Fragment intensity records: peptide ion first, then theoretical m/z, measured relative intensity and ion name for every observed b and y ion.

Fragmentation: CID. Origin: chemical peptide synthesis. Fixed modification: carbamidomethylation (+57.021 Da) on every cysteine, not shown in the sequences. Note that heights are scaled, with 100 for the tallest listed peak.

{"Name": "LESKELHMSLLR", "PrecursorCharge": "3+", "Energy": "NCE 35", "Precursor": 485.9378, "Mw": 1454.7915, "MZ": [175.119, 229.634, 243.134, 244.663, 288.203, 294.155, 378.713, 401.287, 419.227, 435.255, 458.261, 499.776, 563.824, 587.304, 607.340, 619.360, 641.347, 671.861, 700.388, 756.419, 837.446, 869.503, 998.545], "rel": [2, 4, 12, 2, 1, 1, 6, 4, 11, 14, 4, 3, 5, 8, 100, 20, 1, 25, 1, 3, 2, 2, 2], "annotation": ["y1", "b4++", "b2", "y4++", "y2", "b5++", "y6++", "y3", "b7++", "y7++", "b4", "y8++", "y9++", "b5", "y10++", "y5", "b11++", "y11++", "b6", "y6", "b7", "y7", "y8"]}

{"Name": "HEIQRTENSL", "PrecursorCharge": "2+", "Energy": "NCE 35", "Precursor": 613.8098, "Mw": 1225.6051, "MZ": [219.134, 267.109, 333.177, 380.193, 383.204, 447.725, 504.746, 508.251, 545.280, 548.263, 563.267, 664.353, 719.368, 765.400, 847.427, 894.443, 960.511, 1008.486, 1089.553], "rel": [1, 44, 3, 10, 2, 7, 47, 7, 2, 65, 3, 9, 16, 4, 36, 11, 100, 3, 35], "annotation": ["y2", "b2", "y3", "b3", "b6++", "b7++", "b8++", "b4", "y9++", "b9++", "y5", "b5", "y6", "b6", "y7", "b7", "y8", "b8", "y9"]}

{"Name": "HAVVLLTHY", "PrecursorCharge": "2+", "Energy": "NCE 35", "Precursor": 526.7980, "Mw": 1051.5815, "MZ": [182.081, 209.103, 308.172, 319.140, 407.240, 420.188, 422.750, 436.261, 520.324, 533.272, 633.408, 646.356, 734.456, 745.424, 844.493, 871.515, 915.530], "rel": [8, 73, 38, 42, 20, 24, 27, 75, 13, 8, 27, 27, 47, 58, 100, 4, 31], "annotation": ["y1", "b2", "b3", "y2", "b4", "y3", "y7++", "b8++", "b5", "y4", "b6", "y5", "b7", "y6", "y7", "b8", "y8"]}

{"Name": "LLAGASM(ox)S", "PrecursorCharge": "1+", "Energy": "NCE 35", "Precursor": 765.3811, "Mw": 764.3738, "MZ": [253.085, 340.117, 355.234, 411.154, 426.271, 468.176, 513.303, 539.213, 652.297, 660.339], "rel": [5, 21, 2, 5, 18, 30, 16, 100, 3, 54], "annotation": ["y2", "y3", "b4", "y4", "b5", "y5", "b6", "y6", "y7", "b7"]}

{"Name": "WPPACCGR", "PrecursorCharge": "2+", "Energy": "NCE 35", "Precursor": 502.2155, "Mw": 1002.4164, "MZ": [175.119, 232.140, 276.604, 284.139, 360.649, 381.192, 392.171, 409.176, 452.229, 552.202, 612.260, 623.239, 720.292, 772.291, 817.344, 829.312], "rel": [9, 2, 1, 20, 34, 11, 3, 50, 3, 5, 3, 4, 100, 3, 6, 4], "annotation": ["y1", "y2", "y4++", "b2", "y6++", "b3", "y3", "y7++", "b4", "y4", "b5", "y5", "y6", "b6", "y7", "b7"]}

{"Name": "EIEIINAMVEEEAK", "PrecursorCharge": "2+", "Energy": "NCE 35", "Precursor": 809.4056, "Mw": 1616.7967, "MZ": [243.134, 347.193, 372.177, 418.197, 476.235, 485.261, 510.737, 567.279, 598.345, 605.278, 623.821, 688.342, 704.346, 712.388, 744.884, 783.425, 835.387, 906.424, 914.465, 1013.534, 1020.467, 1133.551, 1142.576, 1246.635, 1271.619, 1375.677, 1400.661, 1471.698, 1488.761], "rel": [6, 7, 16, 2, 15, 23, 2, 4, 18, 35, 10, 41, 32, 15, 18, 19, 46, 34, 7, 18, 100, 81, 12, 18, 7, 17, 5, 11, 8], "annotation": ["b2", "y3", "b3", "y7++", "y4", "b4", "y9++", "y10++", "b5", "y5", "y11++", "y12++", "y6", "b6", "y13++", "b7", "y7", "y8", "b8", "b9", "y9", "y10", "b10", "y11", "b11", "y12", "b12", "b13", "y13"]}

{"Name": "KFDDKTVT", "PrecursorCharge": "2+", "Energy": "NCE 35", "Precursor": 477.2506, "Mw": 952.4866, "MZ": [219.134, 276.171, 320.182, 368.187, 391.198, 413.203, 417.721, 448.277, 506.225, 563.304, 634.320, 678.330, 735.367, 825.399, 834.436], "rel": [5, 4, 1, 1, 13, 3, 100, 10, 7, 10, 18, 21, 4, 48, 8], "annotation": ["y2", "b2", "y3", "b6++", "b3", "y7++", "b7++", "y4", "b4", "y5", "b5", "y6", "b6", "y7", "b7"]}

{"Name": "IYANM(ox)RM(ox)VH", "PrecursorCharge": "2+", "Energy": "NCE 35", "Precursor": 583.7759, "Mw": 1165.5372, "MZ": [255.145, 277.155, 348.192, 353.162, 402.181, 410.184, 445.702, 456.707, 506.241, 527.234, 558.282, 609.270, 705.317, 765.371, 819.360, 890.397, 912.407, 1011.475, 1053.460], "rel": [6, 23, 15, 2, 8, 32, 80, 6, 8, 83, 9, 1, 10, 5, 21, 28, 12, 100, 3], "annotation": ["y2", "b2", "b3", "y5++", "y3", "y6++", "y7++", "b7++", "b8++", "y8++", "y4", "b5", "y5", "b6", "y6", "y7", "b7", "b8", "y8"]}

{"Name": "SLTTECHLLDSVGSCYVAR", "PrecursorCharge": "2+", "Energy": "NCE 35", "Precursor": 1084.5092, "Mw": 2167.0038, "MZ": [345.224, 508.288, 532.261, 613.795, 629.293, 668.318, 670.337, 692.292, 738.867, 750.854, 755.350, 812.372, 818.882, 829.351, 830.869, 883.403, 911.440, 912.401, 933.927, 942.435, 961.935, 984.451, 997.453, 998.472, 1040.993, 1055.519, 1113.499, 1170.546, 1226.583, 1257.578, 1339.667, 1356.646, 1413.668, 1476.726, 1500.700, 1636.757, 1765.800, 1823.794, 1922.862, 1993.899], "rel": [2, 5, 2, 2, 1, 7, 2, 2, 5, 1, 13, 71, 13, 18, 10, 3, 19, 10, 16, 37, 1, 23, 1, 100, 3, 29, 56, 65, 68, 7, 57, 9, 8, 24, 3, 9, 2, 2, 2, 3], "annotation": ["y3", "y4", "b5", "y11++", "b11++", "y5", "y12++", "b6", "y13++", "b14++", "y6", "y7", "y14++", "b7", "b15++", "y15++", "y8", "b16++", "y16++", "b8", "b17++", "y17++", "b18++", "y9", "y18++", "b9", "y10", "b10", "y11", "b11", "y12", "b12", "b13", "y13", "b14", "y14", "y15", "b16", "b17", "b18"]}

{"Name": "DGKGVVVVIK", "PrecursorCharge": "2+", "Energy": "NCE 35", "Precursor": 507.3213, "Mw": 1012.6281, "MZ": [147.113, 260.197, 301.151, 328.739, 358.172, 359.265, 377.727, 421.297, 434.269, 449.808, 457.241, 458.334, 556.309, 557.402, 655.377, 656.471, 713.492, 754.446, 867.530], "rel": [2, 6, 3, 2, 4, 6, 2, 22, 2, 100, 9, 8, 7, 18, 8, 12, 67, 14, 12], "annotation": ["y1", "y2", "b3", "y6++", "b4", "y3", "b8++", "y8++", "b9++", "y9++", "b5", "y4", "b6", "y5", "b7", "y6", "y7", "b8", "b9"]}

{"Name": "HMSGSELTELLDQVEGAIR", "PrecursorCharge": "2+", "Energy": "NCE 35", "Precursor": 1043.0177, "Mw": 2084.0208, "MZ": [413.160, 416.262, 500.192, 545.304, 629.235, 644.373, 742.319, 772.431, 835.391, 843.367, 865.452, 887.458, 899.420, 908.968, 955.962, 972.409, 974.488, 1000.542, 1085.493, 1113.626, 1198.577, 1242.669, 1313.604, 1343.717, 1441.663, 1456.801, 1540.731, 1585.843, 1669.774, 1672.875, 1729.897, 1797.832, 1816.929, 1910.916, 1947.969], "rel": [5, 36, 9, 23, 14, 27, 32, 100, 9, 23, 5, 82, 9, 27, 14, 45, 9, 91, 41, 64, 55, 45, 73, 82, 18, 41, 27, 14, 27, 9, 27, 9, 82, 14, 5], "annotation": ["b4", "y4", "b5", "y5", "b6", "y6", "b7", "y7", "b15++", "b8", "y16++", "y8", "b17++", "y17++", "b18++", "b9", "y18++", "y9", "b10", "y10", "b11", "y11", "b12", "y12", "b13", "y13", "b14", "y14", "b15", "y15", "y16", "b17", "y17", "b18", "y18"]}

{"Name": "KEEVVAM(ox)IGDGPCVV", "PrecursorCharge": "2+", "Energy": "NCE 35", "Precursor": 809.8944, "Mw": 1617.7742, "MZ": [258.145, 387.187, 474.238, 486.256, 487.255, 531.260, 585.324, 621.805, 646.286, 656.361, 701.821, 703.308, 751.355, 803.397, 816.392, 916.481, 963.427, 973.502, 1034.464, 1088.529, 1133.533, 1145.551, 1232.601, 1242.604, 1361.644, 1402.634], "rel": [4, 4, 8, 21, 5, 17, 59, 3, 7, 37, 45, 67, 100, 4, 12, 80, 27, 15, 67, 36, 24, 12, 5, 2, 2, 3], "annotation": ["b2", "b3", "y4", "b4", "b9++", "y5", "b5", "b12++", "y6", "b6", "b13++", "y7", "b14++", "b7", "y8", "b8", "y9", "b9", "y10", "b10", "y11", "b11", "y12", "b12", "y13", "b13"]}

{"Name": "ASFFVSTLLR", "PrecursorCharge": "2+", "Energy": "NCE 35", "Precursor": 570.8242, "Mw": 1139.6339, "MZ": [175.119, 288.203, 295.187, 306.145, 401.287, 418.255, 453.213, 491.790, 502.335, 535.306, 552.282, 589.367, 639.314, 688.435, 740.361, 835.504, 853.445, 966.529, 982.572], "rel": [4, 29, 3, 5, 12, 2, 19, 51, 22, 20, 100, 73, 10, 48, 5, 40, 9, 9, 9], "annotation": ["y1", "y2", "y5++", "b3", "y3", "y7++", "b4", "y8++", "y4", "y9++", "b5", "y5", "b6", "y6", "b7", "y7", "b8", "b9", "y8"]}